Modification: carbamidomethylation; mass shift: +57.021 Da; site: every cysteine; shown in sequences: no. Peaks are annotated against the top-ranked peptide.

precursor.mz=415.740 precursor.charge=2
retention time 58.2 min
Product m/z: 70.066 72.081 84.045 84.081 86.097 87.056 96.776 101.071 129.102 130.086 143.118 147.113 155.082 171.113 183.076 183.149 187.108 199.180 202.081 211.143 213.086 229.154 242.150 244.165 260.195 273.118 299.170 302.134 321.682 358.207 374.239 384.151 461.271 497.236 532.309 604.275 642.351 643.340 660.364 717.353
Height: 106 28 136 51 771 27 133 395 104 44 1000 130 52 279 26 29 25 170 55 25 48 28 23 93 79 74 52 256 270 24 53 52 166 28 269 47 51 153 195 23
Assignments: 147.113 y1, 260.195 y2, 374.239 y3, 461.271 y4, 532.309 y5, 660.364 y6, 171.113 b2, 299.170 b3, 129.102 y1-18, 130.086 y1-17, 642.351 y6-18, 643.340 y6-17, 321.682 y6-18^2, 143.118 a2, 202.081 int(SN), 242.150 int(LQ), 273.118 int(ASN), 84.045 Imm-Q-17, 84.081 Imm-K-17, 86.097 Imm-L/I, 87.056 Imm-N, 101.071 Imm-Q
Rank 1: GLQASNIK (confidence 99%)
Modified residues: none
Chemical formula: C35H63N11O12
Calculated mass: 829.4658 Da
Matched intensity: 79%
Backbone bonds with an ion: 6 of 7
Order taken from the database: G1-L2

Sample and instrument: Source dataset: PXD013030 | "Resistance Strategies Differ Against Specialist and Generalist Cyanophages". Conditions of this sample: organism: Synechococcus; treatment: cyanophage infection. Proteins were digested with trypsin. These are HCD spectra acquired on Q Exactive.